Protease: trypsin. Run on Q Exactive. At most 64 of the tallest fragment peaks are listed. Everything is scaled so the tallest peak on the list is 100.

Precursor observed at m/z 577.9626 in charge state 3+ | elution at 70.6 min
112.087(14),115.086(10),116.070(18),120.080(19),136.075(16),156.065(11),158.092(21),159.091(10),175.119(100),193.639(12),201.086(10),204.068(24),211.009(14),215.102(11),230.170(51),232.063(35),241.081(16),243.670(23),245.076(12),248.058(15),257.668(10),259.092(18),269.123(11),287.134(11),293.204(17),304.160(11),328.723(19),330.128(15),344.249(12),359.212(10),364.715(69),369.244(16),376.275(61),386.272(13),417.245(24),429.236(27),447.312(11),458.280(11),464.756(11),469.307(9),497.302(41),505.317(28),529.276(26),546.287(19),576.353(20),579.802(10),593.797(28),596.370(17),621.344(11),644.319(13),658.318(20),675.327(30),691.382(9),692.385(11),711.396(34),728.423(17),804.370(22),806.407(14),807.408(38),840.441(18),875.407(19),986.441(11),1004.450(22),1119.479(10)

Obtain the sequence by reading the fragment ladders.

With a charge of 3+, the precursor at m/z 577.9626 amounts to 1730.866 Da as a neutral molecule.

y ladder from the C-terminus, baseline water + proton = 19.018:
y1 175.119: +156.101 = R
y2 304.160: +129.041 = E
y3 417.245: +113.085 = L/I
y4 546.287: +129.042 = E
y5 675.327: +129.040 = E
y6 804.370: +129.043 = E
y7 875.407: +71.037 = A
y8 1004.450: +129.043 = E
y9 1119.479: +115.029 = D
Delta (MH+ - last y): 612.39 = residues not identified by this step

The b ions, taken from the N-terminus, build up from a proton (1.007):
b1 386.272: +385.265 = R with the terminal +229.16
b ion 728.423: +342.151 = residues not identified by this step

Joining the ladders at b 386.272 and y 1119.479: 227.13 = a gap that fits A + R, or L/I + N, or Q + V (order open)

Putting the steps together: [TMT6plex]-R<227.13>DEAEEELER. This is not a full sequence. Leu and Ile weigh the same, so both are written L.

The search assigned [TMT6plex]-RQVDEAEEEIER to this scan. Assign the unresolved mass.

227.13: QV, 227.127 by calculation
Whole peptide: calculated 1730.864 Da, measured 1730.866.

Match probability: 0.99
Peaks accounted for: y1 +R 175.12 | y2 +E 304.16 | y3 +I 417.25 | y4 +E 546.29 | y5 +E 675.33 | y6 +E 804.37 | y7 +A 875.41 | y8 +E 1004.45 | y9 +D 1119.48 | b1 +[TMT6plex]-R 386.27 | b1(2+) 193.64 | b2(2+) +Q 257.67 | b4 +VD 728.42 | b4(2+) 364.72 | b5(2+) +E 429.24 | b6(2+) +A 464.76 | b7(2+) +E 529.28 | b8(2+) +E 593.80 | b9(2+) +E 658.32 | y1-NH3 158.09 | y2-NH3 287.13 | y8-H2O 986.44 | b2-NH3 497.30 | b3-NH3 596.37 | b4-NH3 711.40 | b5-NH3 840.44 | internal EA 201.09 | internal VD 215.10 | internal EE-H2O 241.08 | internal DE 245.08 | internal EE 259.09 | internal EAE 330.13 | imm(R-NH3) 112.09 | intact tag 230.17